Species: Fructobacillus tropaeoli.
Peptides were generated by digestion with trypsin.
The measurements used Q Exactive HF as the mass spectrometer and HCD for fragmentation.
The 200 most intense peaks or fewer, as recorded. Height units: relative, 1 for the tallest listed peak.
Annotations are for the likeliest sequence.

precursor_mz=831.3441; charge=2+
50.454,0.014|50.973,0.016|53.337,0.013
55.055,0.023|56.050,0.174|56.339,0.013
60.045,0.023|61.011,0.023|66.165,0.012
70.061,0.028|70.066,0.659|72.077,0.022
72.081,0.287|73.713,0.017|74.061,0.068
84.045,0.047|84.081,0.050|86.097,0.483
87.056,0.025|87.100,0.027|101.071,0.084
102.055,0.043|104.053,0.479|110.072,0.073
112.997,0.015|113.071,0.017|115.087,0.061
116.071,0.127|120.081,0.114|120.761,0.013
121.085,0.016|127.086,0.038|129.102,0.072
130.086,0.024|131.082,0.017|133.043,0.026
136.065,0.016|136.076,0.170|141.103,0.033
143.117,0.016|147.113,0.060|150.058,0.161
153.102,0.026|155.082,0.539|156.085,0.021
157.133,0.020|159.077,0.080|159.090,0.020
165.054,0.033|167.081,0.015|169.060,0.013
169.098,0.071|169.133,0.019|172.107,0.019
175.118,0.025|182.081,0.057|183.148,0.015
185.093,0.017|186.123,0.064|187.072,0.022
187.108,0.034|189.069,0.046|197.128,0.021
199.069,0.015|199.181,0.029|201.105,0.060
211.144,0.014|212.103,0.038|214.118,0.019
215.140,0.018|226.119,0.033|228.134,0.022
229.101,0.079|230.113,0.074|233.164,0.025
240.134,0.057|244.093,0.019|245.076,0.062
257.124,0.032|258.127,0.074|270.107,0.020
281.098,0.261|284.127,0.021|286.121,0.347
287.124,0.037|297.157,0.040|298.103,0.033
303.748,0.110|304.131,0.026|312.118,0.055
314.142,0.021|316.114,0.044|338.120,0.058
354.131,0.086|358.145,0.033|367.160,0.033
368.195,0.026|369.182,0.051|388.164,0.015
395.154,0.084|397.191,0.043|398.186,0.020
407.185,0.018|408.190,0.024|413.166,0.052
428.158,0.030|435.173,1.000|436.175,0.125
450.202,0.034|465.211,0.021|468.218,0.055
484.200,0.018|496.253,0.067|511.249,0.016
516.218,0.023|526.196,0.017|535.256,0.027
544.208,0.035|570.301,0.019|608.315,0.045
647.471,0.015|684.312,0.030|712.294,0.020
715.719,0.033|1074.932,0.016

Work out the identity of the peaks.
435.173 (y4), 70.066 (immonium P), 104.053 (immonium M), 286.121 (internal-GMP), 281.098 (y2), 150.058 (y1), 436.175 (y4 isotope), 395.154 (b4-H2O), 101.071 (immonium Q), 496.253 (internal-PAAGAQ), 245.076 (b2), 338.120 (y3), 240.134 (internal-PAA), 413.166 (b4), 84.045 (immonium E-H2O), 316.114 (b3), 397.191 (internal-APMP), 102.055 (a1), 297.157 (internal-PAAG), 287.124 (internal-GMP isotope), 544.208 (b5), 298.103 (b3-H2O), 257.124 (internal-GAQ), 368.195 (internal-PAAGA), 712.294 (b7), 526.196 (b5-H2O), 388.164 (internal-AQGM)

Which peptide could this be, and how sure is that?
EDAPMPAAGAQGMPGMM
Conf.: very strong, 99%

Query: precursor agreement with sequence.
The expected m/z is 831.3432, making the error +1.1 ppm.